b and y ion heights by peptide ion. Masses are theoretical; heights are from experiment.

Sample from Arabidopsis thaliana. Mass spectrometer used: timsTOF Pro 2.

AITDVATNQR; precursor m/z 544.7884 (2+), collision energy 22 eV
286.176	43	b3
401.203	63	b4
500.271	39	b5
518.268	66	y4
571.309	33	b6
589.305	100	y5
672.356	61	b7
688.374	21	y6
803.401	40	y7
904.448	65	y8

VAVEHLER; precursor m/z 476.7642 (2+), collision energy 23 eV
270.181	61	b3
304.162	52	y2
554.305	76	y4
683.347	100	y5
782.416	51	y6
853.453	93	y7

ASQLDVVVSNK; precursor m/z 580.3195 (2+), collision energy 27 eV
348.188	100	y3
447.256	41	y4
515.246	45	b5
546.325	65	y5
614.314	51	b6
645.393	59	y6
713.383	45	b7
760.420	56	y7
873.504	66	y8
1001.563	44	y9
1088.595	30	y10